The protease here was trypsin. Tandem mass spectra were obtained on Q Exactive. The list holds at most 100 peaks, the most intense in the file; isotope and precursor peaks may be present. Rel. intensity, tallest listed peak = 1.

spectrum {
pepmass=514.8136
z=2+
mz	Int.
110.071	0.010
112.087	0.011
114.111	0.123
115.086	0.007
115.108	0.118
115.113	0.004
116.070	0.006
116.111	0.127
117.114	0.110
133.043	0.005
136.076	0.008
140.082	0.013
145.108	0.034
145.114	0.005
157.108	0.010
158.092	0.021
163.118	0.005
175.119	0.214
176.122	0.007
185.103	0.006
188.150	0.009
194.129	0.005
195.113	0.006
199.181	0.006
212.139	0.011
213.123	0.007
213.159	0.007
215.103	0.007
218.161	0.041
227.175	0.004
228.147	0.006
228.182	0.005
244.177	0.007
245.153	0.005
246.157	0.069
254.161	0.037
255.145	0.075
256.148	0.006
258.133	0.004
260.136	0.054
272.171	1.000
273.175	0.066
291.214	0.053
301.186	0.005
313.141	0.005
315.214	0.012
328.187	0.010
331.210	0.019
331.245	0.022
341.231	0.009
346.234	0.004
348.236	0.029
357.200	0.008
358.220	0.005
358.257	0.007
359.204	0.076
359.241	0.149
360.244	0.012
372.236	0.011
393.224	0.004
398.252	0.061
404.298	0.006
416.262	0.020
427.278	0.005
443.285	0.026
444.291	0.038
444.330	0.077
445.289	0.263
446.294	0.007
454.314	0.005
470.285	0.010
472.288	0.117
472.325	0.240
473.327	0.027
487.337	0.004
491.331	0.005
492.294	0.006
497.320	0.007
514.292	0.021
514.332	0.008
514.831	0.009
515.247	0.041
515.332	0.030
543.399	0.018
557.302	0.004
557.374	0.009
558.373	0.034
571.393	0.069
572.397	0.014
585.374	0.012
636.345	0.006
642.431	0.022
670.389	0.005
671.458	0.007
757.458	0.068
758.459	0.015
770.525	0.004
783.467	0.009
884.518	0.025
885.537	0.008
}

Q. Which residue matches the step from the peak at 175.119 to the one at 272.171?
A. The spacing comes out at 97.052. That corresponds to proline (P), residue mass 97.053.

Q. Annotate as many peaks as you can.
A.
immonium R-NH3	112.087
tag reporter	114.111
tag reporter	115.108
tag reporter	115.113
tag reporter	116.111
tag reporter	117.114
cleaved tag	145.108
y1-H2O	157.108
y1-NH3	158.092
y1	175.119
y1 isotope	176.122
internal LL-CO	199.181
internal LV	213.159
a1	218.161
internal LL	227.175
b1	246.157
y2-H2O	254.161
y2-NH3	255.145
y2-NH3 isotope	256.148
y2	272.171
y2 isotope	273.175
a2	331.245
b2-H2O	341.231
b2	359.241
b2 isotope	360.244
a3	444.330
b3-H2O	454.314
b3	472.325
b3 isotope	473.327
a4	543.399
y5	557.302
b4	571.393
b4 isotope	572.397
b5	642.431
y6	670.389
b6	757.458
b6 isotope	758.459
y7	783.467

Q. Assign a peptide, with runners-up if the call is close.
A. (+144.10)-TLLVADPR (99%)

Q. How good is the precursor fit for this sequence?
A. The mass error is -2.1 ppm, as the calculated m/z is 514.8147.